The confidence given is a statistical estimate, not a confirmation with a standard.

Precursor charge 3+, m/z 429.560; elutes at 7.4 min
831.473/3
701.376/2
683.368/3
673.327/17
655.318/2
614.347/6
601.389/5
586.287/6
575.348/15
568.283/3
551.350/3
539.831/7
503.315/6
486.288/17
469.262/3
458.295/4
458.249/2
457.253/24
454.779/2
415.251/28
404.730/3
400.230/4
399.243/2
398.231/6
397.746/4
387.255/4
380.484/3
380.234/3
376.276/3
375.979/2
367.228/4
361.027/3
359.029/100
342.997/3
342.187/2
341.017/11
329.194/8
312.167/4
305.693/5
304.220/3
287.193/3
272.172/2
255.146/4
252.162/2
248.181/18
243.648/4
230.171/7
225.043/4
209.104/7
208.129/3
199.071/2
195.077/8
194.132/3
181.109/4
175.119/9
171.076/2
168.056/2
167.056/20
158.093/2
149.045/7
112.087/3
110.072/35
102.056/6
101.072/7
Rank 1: (tmt)-GQAQSEGAGPR [0.99]
Theoretical neutral mass: 1285.6578 Da
Intensity explained: 35%
Bond coverage: 10 of 10
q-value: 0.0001
Protein: Membrane protein FAM174A (Fam174a, Q5FVQ7)
Position in protein: 67-77
Species: Rattus norvegicus
Measured neutral mass: 1285.658 Da
Explained peaks:
831.473/3 "none"
701.376/2 "b5"
683.368/3 "b5-H2O"
673.327/17 "y7"
655.318/2 "y7-H2O"
614.347/6 "b4"
601.389/5 "none"
586.287/6 "none"
575.348/15 "none"
568.283/3 "y6-H2O"
551.350/3 "none"
539.831/7 "none"
503.315/6 "none"
486.288/17 "b3"
469.262/3 "b3-NH3"
458.295/4 "a3"
458.249/2 "none"
457.253/24 "y5"
454.779/2 "none"
415.251/28 "b2"
404.730/3 "none"
400.230/4 "y4"
399.243/2 "none"
398.231/6 "none"
397.746/4 "none"
387.255/4 "a2"
380.484/3 "none"
380.234/3 "none"
376.276/3 "none"
375.979/2 "none"
367.228/4 "none"
361.027/3 "none"
359.029/100 "none"
342.997/3 "none"
342.187/2 "none"
341.017/11 "none"
329.194/8 "y3"
312.167/4 "y3-NH3"
305.693/5 "none"
304.220/3 "none"
287.193/3 "b1"
272.172/2 "y2"
255.146/4 "y2-NH3"
252.162/2 "none"
248.181/18 "none"
243.648/4 "none"
230.171/7 "intact tag"
225.043/4 "none"
209.104/7 "none"
208.129/3 "none"
199.071/2 "none"
195.077/8 "none"
194.132/3 "none"
181.109/4 "none"
175.119/9 "y1"
171.076/2 "none"
168.056/2 "none"
167.056/20 "none"
158.093/2 "y1-NH3"
149.045/7 "none"
112.087/3 "Imm-R-NH3"
110.072/35 "none"
102.056/6 "Imm-E"
101.072/7 "Imm-Q"

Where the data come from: Material from Rattus norvegicus was analysed. Sample details: material: adenohypophysis; multiplexed conditions: negative control and GnRH (gonadorelin) treated. Protease for the digest: trypsin. The peptide ions were fragmented by HCD; the mass spectrometer was Q Exactive HF.